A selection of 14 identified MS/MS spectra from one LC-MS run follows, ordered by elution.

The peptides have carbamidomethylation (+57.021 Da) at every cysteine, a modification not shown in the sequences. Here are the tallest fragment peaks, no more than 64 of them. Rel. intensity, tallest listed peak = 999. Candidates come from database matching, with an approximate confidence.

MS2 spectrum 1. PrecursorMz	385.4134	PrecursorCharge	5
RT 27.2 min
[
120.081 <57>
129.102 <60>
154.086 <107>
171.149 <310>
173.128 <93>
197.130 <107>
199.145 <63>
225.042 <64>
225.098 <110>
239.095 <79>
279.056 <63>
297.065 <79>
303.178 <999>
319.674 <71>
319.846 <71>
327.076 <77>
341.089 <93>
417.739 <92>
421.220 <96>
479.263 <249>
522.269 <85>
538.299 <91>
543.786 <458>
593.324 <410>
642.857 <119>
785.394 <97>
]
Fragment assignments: y_2 303.18, y_9^2 543.79, y_10^2 593.32, int VV-CO 171.15, y_8^2 479.26, y_11^2 642.86, int SH 225.10, b_4-H2O 421.22, b_5-H2O 522.27, y_8^3 319.85, int VV 199.15
Candidates:
1) TSHITVVVESRPAKDQR: fairly high
Molecular formula: C81H139N27O27
Backbone bonds with an ion: 5 of 16
Stretches of unproven order: T1-V6, S10-D15, Q16-R17

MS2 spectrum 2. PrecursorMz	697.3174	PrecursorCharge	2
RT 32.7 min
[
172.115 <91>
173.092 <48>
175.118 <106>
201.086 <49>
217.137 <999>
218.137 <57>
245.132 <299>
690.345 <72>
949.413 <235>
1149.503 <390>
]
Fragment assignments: a_2 217.14, y_11 1149.50, b_2 245.13, y_9 949.41, y_1 175.12, y_6 690.35, a_2 isotope 218.14, int AE 201.09, int AE-CO 173.09
Candidates:
1) MIAEGSDGTEIDR: fairly high
Molecular formula: C55H92N16O24S
Backbone bonds with an ion: 4 of 12
Stretches of unproven order: M1-I2, A3-E4, G5-D7, G8-D12

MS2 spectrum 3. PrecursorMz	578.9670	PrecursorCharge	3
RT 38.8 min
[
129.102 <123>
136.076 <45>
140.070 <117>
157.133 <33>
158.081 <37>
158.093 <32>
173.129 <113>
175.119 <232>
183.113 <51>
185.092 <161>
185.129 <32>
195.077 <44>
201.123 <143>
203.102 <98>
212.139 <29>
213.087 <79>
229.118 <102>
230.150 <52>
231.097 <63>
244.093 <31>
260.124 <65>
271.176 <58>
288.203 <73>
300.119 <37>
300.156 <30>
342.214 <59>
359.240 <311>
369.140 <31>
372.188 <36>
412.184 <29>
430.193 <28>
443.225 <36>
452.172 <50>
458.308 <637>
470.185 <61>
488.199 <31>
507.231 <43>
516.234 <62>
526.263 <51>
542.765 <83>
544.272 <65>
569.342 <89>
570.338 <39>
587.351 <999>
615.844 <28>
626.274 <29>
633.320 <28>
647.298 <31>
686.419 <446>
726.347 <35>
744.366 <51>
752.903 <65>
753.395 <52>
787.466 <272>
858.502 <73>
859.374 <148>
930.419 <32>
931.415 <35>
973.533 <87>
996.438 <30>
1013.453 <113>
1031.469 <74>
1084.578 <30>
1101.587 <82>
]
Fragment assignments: y_5 587.35, y_4 458.31, y_6 686.42, y_3 359.24, y_7 787.47, y_1 175.12, b_8-H2O 859.37, int TV 201.12, int TV-CO 173.13, int VE 229.12, a_2 203.10, y_5-H2O 569.34, y_9 973.53, y_10 1101.59, b_2-H2O 213.09, b_10-H2O 1031.47, y_2 288.20, y_8 858.50, y_14^2 752.90, b_2 231.10, b_10-H2O^2 516.23, y_3-NH3 342.21, y_2-NH3 271.18, int TK 230.15, y_14^2 isotope 753.40, int TV-H2O 183.11, y_5-H2O isotope 570.34, b_3-H2O 300.12, int KQDA 443.23, int KQD 372.19, b_9-H2O isotope 931.42, int AI-CO 157.13, y_1-NH3 158.09, b_9-H2O 930.42, int AI 185.13, b_5-H2O 488.20, int QD 244.09, int EVA 300.16, int TK-H2O 212.14, b_8-H2O^2 430.19
Candidates:
1) ETSSTKQDATVEVAIR: high
Molecular formula: C71H123N21O29
Backbone bonds with an ion: 11 of 15
Stretches of unproven order: E1-T2, S3-K6

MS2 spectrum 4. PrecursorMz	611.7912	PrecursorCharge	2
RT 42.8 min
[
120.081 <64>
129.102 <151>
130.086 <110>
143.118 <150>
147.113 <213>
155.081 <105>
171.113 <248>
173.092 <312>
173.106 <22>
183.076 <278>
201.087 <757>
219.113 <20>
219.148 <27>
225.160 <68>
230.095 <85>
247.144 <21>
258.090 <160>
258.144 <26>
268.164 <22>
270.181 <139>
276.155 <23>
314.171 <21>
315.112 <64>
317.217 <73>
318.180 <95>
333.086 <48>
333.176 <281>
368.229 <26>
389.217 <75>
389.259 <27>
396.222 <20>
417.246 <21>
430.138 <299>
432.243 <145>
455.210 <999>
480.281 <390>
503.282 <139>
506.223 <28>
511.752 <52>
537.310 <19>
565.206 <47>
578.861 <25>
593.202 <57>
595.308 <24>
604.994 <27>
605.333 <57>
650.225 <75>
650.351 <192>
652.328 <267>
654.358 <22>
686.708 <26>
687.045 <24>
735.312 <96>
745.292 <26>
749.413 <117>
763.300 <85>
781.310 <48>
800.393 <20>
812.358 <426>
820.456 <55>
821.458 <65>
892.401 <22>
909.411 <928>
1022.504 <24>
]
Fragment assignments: y_8^2 455.21, y_8 909.41, b_2 201.09, y_7 812.36, y_4 480.28, a_2 173.09, int PCGD 430.14, b_2-H2O 183.08, y_6 652.33, int GL 171.11, y_1 147.11, int PC 258.09, y_1-H2O 129.10, int GL-CO 143.12, y_1-NH3 130.09, int PC-CO 230.10, int PCGDYG 650.23, y_3 317.22, int PCG 315.11, int PCGDY 593.20, y_9^2 511.75, int CGD 333.09, y_5 595.31, y_9 1022.50, b_3 314.17
Candidates:
1) EALPCGDYGLK: high
Molecular formula: C53H83N13O18S
Backbone bonds with an ion: 8 of 10
Stretches of unproven order: E1-A2, G9-L10

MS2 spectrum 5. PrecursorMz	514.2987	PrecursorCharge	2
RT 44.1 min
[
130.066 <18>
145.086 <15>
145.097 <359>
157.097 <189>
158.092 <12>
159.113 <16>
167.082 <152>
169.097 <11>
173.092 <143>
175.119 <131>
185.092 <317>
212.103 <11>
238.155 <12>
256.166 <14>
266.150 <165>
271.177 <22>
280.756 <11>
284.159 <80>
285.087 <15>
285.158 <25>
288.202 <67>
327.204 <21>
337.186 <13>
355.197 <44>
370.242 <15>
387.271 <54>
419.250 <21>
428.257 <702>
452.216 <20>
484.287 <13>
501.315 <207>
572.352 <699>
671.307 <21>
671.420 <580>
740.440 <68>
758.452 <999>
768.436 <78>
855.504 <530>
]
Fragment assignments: y_7 758.45, y_8^2 428.26, y_5 572.35, y_6 671.42, y_8 855.50, a_2 145.10, int PS 185.09, y_4 501.32, int PS-CO 157.10, int PSV-H2O 266.15, int PS-H2O 167.08, b_2 173.09, y_1 175.12, int PSV 284.16, y_7-H2O 740.44, y_2 288.20, y_3 387.27, int APSV 355.20, int VAN 285.16, y_2-NH3 271.18, y_8-H2O^2 419.25, int NVL 327.20, y_3-NH3 370.24, y_4-NH3 484.29, y_1-NH3 158.09, int AP 169.10
Candidates:
1) TAPSVANVLR: high
Molecular formula: C44H78N14O14
Backbone bonds with an ion: 8 of 9
Stretches of unproven order: T1-A2

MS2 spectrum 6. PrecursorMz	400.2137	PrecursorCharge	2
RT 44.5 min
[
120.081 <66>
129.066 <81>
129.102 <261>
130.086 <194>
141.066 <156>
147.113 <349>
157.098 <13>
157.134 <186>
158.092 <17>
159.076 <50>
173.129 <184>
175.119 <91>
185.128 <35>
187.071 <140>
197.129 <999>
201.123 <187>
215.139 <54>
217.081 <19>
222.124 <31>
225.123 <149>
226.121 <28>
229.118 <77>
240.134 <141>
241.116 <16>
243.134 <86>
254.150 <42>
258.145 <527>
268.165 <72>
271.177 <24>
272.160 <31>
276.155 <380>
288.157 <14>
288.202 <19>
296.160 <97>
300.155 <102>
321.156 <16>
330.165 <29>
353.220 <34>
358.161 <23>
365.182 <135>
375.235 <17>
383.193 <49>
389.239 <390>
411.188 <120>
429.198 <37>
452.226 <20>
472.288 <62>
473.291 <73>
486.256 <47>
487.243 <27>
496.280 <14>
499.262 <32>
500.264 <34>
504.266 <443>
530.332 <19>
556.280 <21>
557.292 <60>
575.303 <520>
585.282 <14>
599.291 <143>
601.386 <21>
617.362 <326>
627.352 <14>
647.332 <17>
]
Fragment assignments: a_2 197.13, y_2-H2O 258.15, y_5 575.30, y_4 504.27, y_3 389.24, y_2 276.16, y_1 147.11, y_1-H2O 129.10, y_1-NH3 130.09, int DI-CO 201.12, int LA-CO 157.13, b_2 225.12, int AD 187.07, b_4 411.19, int LAD 300.16, b_3 296.16, int IE 243.13, int DI 229.12, a_3 268.17, y_5-H2O 557.29, int IE-CO 215.14, int AD-CO 159.08, a_4 383.19, y_4-H2O 486.26, int ADIE 429.20, int LA 185.13, y_4-NH3 487.24, int DIE 358.16, y_5^2 288.16
Candidates:
1) [-17.0265]-QLADIEK: high
Molecular formula: C35H58N8O13
Backbone bonds with an ion: 5 of 6
Stretches of unproven order: Q1-L2

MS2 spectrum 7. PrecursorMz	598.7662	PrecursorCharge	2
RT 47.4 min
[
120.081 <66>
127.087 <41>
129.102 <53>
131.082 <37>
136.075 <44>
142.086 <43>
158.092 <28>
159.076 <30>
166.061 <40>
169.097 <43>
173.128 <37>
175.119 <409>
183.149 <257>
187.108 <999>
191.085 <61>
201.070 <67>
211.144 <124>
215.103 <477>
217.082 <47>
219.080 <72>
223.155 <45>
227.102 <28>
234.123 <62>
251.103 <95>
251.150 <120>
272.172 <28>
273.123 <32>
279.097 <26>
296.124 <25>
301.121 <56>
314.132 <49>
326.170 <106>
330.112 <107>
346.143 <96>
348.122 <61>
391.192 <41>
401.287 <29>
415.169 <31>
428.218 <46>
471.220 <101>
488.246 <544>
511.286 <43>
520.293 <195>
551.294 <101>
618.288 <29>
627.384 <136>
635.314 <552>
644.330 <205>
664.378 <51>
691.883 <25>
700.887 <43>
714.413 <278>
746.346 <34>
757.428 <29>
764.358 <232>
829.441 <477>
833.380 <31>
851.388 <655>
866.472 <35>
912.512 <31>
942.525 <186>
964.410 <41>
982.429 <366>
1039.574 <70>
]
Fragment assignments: a_2 187.11, y_7 851.39, y_5 635.31, y_4 488.25, b_2 215.10, y_1 175.12, y_8 982.43, y_6 764.36, int MSE-H2O 330.11, y_4-NH3 471.22, b_3 346.14, int MS 219.08, int MS-H2O 201.07, imm(F) 120.08, int MSE 348.12, int MS-CO 191.09, int PTD 314.13, int SE 217.08, y_8-H2O 964.41, y_3 391.19, y_6-H2O 746.35, y_2-NH3 273.12, y_7-H2O 833.38, b_4-H2O 415.17, y_5-NH3 618.29, y_1-NH3 158.09, int PTD-H2O 296.12
Candidates:
1) DVMSEFPTDR: high
Molecular formula: C50H77N13O19S
Backbone bonds with an ion: 7 of 9
Stretches of unproven order: D1-V2, T8-D9

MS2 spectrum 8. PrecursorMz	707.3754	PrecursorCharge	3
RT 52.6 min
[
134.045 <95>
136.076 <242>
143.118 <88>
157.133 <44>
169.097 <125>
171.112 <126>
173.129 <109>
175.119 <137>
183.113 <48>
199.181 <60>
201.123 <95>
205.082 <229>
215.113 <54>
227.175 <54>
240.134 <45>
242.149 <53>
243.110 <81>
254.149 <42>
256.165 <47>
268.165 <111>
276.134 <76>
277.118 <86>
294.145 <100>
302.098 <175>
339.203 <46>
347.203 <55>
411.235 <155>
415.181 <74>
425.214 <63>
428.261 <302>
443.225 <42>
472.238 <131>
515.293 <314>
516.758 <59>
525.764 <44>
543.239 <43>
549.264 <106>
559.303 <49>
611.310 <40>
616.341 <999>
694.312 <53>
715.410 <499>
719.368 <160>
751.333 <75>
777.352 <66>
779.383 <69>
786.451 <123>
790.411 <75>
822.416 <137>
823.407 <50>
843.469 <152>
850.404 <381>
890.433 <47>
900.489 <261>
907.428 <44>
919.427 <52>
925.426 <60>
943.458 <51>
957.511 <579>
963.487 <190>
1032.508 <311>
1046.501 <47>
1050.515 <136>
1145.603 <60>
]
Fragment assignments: y_6 616.34, y_11 957.51, y_7 715.41, b_9 850.40, y_5 515.29, b_11-H2O 1032.51, y_4 428.26, y_10 900.49, b_10 963.49, y_4-NH3 411.24, y_9 843.47, y_1 175.12, a_9 822.42, b_11 1050.52, int LG 171.11, y_8 786.45, int LS-CO 173.13, int LS 201.12, int LG-CO 143.12, int GGGA 243.11, b_8 751.33, b_12-H2O 1145.60, b_11-H2O^2 516.76, b_7 694.31, a_9 isotope 823.41, int LS-H2O 183.11, b_3 256.17, b_11^2 525.76, int PGV 254.15
Candidates:
1) AALADHDGVLSLGGGAVTSPGVR: high
Molecular formula: C90H150N28O31
Backbone bonds with an ion: 15 of 22
Stretches of unproven order: A1-L3, A4-D7, P20-V22

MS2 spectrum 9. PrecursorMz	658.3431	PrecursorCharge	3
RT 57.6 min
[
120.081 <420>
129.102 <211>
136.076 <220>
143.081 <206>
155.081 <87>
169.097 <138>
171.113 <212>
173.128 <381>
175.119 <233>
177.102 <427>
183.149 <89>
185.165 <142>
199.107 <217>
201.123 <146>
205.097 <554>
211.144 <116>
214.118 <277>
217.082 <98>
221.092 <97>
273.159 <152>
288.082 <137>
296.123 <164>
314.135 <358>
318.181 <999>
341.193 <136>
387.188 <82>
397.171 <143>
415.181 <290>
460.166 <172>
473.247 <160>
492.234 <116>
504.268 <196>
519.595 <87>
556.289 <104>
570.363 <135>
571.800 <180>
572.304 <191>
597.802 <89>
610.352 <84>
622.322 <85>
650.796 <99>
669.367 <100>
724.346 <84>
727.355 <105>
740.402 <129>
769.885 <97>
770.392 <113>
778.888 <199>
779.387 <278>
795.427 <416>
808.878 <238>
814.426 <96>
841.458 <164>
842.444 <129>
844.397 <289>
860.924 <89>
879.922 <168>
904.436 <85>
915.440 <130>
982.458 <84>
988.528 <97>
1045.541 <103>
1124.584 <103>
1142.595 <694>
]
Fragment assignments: b_3 318.18, y_11 1142.60, b_2 205.10, a_2 177.10, imm(F) 120.08, int PTD 314.14, int PTDT 415.18, y_15^2 isotope 779.39, y_1-H2O 129.10, y_15^2 778.89, y_11^2 isotope 572.30, y_11^2 571.80, y_8 841.46, int PTD-H2O 296.12, y_3 341.19, y_7 740.40, y_15-H2O^2 isotope 770.39, y_10 1045.54, y_11-H2O 1124.58, y_6 669.37, y_9 988.53, y_15-H2O^2 769.89, y_12^2 622.32
Candidates:
1) GFIVPTDTPGFTANTIGHK: high
Molecular formula: C90H137N23O27
Backbone bonds with an ion: 11 of 18
Stretches of unproven order: G1-F2, P5-D7, N14-I16, G17-K19

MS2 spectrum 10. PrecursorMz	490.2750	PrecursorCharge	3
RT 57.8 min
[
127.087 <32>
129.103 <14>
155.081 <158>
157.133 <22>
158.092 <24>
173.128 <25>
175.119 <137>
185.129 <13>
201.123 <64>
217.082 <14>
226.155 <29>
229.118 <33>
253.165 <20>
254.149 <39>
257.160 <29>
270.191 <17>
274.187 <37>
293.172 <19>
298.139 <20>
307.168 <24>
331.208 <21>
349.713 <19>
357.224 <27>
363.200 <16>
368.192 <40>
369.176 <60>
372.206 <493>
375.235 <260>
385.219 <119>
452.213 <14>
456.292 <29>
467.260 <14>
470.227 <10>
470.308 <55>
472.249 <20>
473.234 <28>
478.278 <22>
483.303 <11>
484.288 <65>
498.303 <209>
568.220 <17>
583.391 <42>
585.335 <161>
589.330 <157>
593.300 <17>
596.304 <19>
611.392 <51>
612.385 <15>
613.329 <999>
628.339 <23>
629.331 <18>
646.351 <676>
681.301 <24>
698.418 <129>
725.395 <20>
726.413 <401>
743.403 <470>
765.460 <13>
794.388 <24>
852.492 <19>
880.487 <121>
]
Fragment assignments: b_5 613.33, y_6 646.35, y_7^2 372.21, y_7 743.40, b_6 726.41, y_3 375.24, int LRVE 498.30, a_5 585.34, int PG 155.08, y_5 589.33, y_1 175.12, a_6 698.42, b_8 880.49, b_3 385.22, b_4 484.29, a_2 201.12, int PGVD 369.18, b_3-NH3 368.19, int PGV 254.15, y_2 274.19, b_2 229.12, int PG-CO 127.09, y_2-NH3 257.16, a_4 456.29, y_4-NH3 473.23, a_3 357.22, b_5^2 307.17, y_1-NH3 158.09, y_6-H2O 628.34, y_4-H2O 472.25, y_7-H2O 725.40, a_8 852.49, b_5-NH3 596.30, y_6-NH3 629.33, int LR 270.19, y_7-H2O^2 363.20, b_4-NH3 467.26, int DT 217.08, int PGVDT 470.23
Candidates:
1) DLRVEIPGVDTVR: high
Molecular formula: C63H109N19O21
Backbone bonds with an ion: 10 of 12
Stretches of unproven order: D1-L2, V9-D10

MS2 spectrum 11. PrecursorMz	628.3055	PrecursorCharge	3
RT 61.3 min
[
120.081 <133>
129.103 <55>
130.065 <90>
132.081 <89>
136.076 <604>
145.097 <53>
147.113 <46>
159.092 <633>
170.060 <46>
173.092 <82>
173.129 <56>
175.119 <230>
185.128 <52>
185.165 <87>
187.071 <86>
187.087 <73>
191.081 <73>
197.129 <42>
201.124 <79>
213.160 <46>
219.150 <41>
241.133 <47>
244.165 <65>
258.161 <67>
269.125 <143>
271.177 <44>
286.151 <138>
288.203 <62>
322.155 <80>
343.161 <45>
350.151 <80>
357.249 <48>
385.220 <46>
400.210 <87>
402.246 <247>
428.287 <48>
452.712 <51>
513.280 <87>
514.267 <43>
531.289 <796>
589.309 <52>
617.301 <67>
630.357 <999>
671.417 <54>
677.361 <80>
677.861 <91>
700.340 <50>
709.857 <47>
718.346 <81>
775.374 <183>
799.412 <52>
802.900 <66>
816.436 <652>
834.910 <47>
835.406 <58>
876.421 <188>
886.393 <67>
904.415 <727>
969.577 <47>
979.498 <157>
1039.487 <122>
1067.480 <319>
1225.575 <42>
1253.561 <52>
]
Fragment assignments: y_5 630.36, y_4 531.29, b_8 904.42, y_6 816.44, imm(W) 159.09, imm(Y) 136.08, b_9 1067.48, y_3 402.25, y_1 175.12, a_8 876.42, b_7 775.37, y_7 979.50, b_2-NH3 269.13, b_2 286.15, imm(F) 120.08, a_9 1039.49, y_6-NH3^2 400.21, y_4-H2O 513.28, int GE 187.07, b_6 718.35, int YW 350.15, int YW-CO 322.16, b_5 617.30, y_2 288.20, b_10 1253.56, a_5 589.31, b_8^2 452.71, b_6-H2O 700.34, y_3-NH3 385.22, int VEN 343.16, y_2-NH3 271.18, y_4-NH3 514.27, a_10 1225.58
Candidates:
1) ERPSFTGEYWVENLR: high
Molecular formula: C85H123N23O26
Backbone bonds with an ion: 11 of 14
Stretches of unproven order: E1-R2, P3-F5

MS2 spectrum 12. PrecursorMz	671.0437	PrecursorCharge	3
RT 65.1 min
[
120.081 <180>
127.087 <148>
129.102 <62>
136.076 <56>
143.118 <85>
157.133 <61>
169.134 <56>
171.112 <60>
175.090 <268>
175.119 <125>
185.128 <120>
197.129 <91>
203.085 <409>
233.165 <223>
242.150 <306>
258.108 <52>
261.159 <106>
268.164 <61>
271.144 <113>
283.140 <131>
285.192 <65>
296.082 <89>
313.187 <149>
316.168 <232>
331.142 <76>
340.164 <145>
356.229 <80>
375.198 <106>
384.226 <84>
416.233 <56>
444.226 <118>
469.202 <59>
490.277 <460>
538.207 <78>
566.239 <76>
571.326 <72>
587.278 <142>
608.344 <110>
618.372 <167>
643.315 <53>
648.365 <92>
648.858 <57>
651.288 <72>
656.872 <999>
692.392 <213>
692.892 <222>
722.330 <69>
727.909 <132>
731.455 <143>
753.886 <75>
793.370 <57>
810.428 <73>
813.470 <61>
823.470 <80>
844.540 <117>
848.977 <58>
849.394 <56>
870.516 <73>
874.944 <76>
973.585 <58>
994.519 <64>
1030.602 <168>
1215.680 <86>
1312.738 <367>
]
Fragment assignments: y_12^2 656.87, y_4 490.28, b_2 203.09, y_12 1312.74, int IAG 242.15, a_2 175.09, b_3 316.17, y_13^2 isotope 692.89, y_13^2 692.39, imm(F) 120.08, y_9 1030.60, y_5 618.37, int AGIA 313.19, int PGQG 340.16, y_6 731.46, y_14^2 727.91, int PGQ 283.14, y_1 175.12, int IA 185.13, b_5 444.23, y_7 844.54, y_11^2 608.34, y_11 1215.68, int GI-CO 143.12, y_10-NH3^2 571.33, int IA-CO 157.13, int GI 171.11, int PGQGE 469.20, y_8 973.59, a_5 416.23
Candidates:
1) AMIAGIAAPGQGELLKPFAR: high
Molecular formula: C91H151N25O24S
Backbone bonds with an ion: 14 of 19
Stretches of unproven order: A1-M2, A4-G5, G10-Q11, P17-A19

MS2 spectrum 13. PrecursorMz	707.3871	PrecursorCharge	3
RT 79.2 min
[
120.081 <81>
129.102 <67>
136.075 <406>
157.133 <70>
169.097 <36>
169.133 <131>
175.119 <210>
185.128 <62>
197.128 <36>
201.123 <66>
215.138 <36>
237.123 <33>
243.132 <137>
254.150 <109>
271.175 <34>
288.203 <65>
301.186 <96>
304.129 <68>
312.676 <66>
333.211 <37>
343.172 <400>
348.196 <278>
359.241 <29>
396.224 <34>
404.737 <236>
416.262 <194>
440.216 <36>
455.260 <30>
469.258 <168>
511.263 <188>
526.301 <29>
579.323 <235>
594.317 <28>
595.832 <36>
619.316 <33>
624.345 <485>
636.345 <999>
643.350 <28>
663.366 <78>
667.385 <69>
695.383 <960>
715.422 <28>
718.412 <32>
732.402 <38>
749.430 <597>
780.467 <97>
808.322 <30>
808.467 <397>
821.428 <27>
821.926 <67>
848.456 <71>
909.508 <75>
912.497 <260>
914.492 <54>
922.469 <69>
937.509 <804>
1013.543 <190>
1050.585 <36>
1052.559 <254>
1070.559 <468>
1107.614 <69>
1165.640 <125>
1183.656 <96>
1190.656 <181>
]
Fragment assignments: y_6 636.35, b_7 695.38, b_9 937.51, y_7 749.43, b_6 624.35, y_10 1070.56, imm(Y) 136.08, b_3 343.17, b_8 808.47, b_7^2 348.20, y_8 912.50, y_10-H2O 1052.56, b_8^2 404.74, y_5 579.32, y_1 175.12, y_4 416.26, y_9 1013.54, b_5 511.26, b_12-H2O 1190.66, b_9^2 469.26, int LE 243.13, y_11-H2O 1165.64, a_8 780.47, y_11 1183.66, a_9 909.51, int AL-CO 157.13, b_11 1107.61, a_7 667.39, b_6^2 312.68, y_2 288.20, int AL 185.13, y_7-NH3 732.40, b_12-H2O^2 595.83, b_10 1050.59, int PA 169.10, int LE-CO 215.14, b_8-NH3^2 396.22, y_2-NH3 271.18, y_6-NH3 619.32, y_3 359.24
Candidates:
1) RADPALALELGTYLGYGALR: high
Molecular formula: C96H154N26O28
Backbone bonds with an ion: 16 of 19
Stretches of unproven order: R1-D3, P4-A5

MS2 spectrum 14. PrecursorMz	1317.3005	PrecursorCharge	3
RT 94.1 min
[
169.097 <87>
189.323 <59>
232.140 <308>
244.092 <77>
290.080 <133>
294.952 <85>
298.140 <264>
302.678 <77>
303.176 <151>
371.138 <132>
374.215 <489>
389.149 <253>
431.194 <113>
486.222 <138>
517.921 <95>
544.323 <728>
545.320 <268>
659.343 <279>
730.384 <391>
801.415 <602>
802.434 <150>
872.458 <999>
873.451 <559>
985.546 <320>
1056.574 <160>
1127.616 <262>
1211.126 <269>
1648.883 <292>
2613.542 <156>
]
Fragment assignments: y_10 872.46, y_6 544.32, y_9 801.42, y_10 isotope 873.45, y_4 374.22, y_8 730.38, y_11 985.55, y_2 232.14, y_7 659.34, y_6 isotope 545.32, y_13 1127.62, b_3 389.15, y_12 1056.57, y_3 303.18, b_2 290.08, b_3-H2O 371.14, int PAFD 431.19, int PA 169.10, int ADG 244.09
Candidates:
1) ECVLGSELSPYTPAFDLQQACGTGLQAAIAAADGIAAGR: fairly high
Molecular formula: C169H269N47O58S2
Backbone bonds with an ion: 13 of 38
Stretches of unproven order: E1-C2, L4-Q26, G34-I35, G38-R39

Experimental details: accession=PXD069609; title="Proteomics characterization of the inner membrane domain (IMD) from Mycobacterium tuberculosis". Species: Mycobacterium tuberculosis TBR27. Membrane domains of Mycobacterium tuberculosis were separated by sucrose density gradient into the inner membrane domain (IMD) and the conventional plasma membrane-cell wall fraction (PM-CW). Proteomes were compared in biological triplicates. A separate IP experiment used PyrD-HA to purify IMD vesicles, with wild-type as negative control. Membrane fractions pelleted, SDS-PAGE short run, in-gel trypsin digestion; nanoLC on C18 column, 150 min gradient, Q Exactive DDA, HCD. Conditions of this sample: material: inner membrane domain fraction; medium: Middlebrook 7H9 with OADC. Proteins were proteolysed with trypsin. Acquisition was done on Q Exactive.